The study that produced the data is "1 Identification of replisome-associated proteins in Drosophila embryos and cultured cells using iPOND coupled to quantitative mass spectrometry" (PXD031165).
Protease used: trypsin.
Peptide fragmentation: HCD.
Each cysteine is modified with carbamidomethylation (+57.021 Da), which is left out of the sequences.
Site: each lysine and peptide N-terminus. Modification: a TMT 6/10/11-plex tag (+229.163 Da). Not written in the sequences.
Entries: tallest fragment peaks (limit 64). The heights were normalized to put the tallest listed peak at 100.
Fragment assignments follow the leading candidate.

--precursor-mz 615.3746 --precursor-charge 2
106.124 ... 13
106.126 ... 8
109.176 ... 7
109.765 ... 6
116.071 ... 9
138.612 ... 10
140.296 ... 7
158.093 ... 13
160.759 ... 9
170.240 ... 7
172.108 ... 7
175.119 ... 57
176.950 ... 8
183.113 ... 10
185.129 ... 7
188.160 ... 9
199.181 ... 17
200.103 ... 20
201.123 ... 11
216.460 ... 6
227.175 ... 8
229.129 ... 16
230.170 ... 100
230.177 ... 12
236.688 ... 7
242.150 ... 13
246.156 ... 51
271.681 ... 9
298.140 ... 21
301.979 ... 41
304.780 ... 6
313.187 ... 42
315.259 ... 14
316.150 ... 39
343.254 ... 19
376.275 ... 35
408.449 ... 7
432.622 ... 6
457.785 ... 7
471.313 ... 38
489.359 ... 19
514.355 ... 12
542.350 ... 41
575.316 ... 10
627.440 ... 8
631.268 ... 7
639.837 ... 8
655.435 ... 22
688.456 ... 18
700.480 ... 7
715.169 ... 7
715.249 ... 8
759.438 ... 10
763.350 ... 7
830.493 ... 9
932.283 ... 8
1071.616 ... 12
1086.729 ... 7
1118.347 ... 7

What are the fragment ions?
y1-NH3 at 158.093, y1 at 175.119, y2-NH3 at 229.129, cleaved tag at 230.170, y2 at 246.156, QAI internal at 313.187, a1 at 315.259, b1 at 343.254, b2 at 471.313, a3 at 514.355, b3 at 542.350, y5 at 575.316, a4 at 627.440, b4 at 655.435, y7 at 759.438

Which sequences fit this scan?
LQAIISEAR (very high, 99%)

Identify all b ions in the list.
b1, b2, b3 and b4.

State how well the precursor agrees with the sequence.
Using the theoretical m/z of 615.3744, one obtains an error of +0.3 ppm.

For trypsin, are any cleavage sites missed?
No.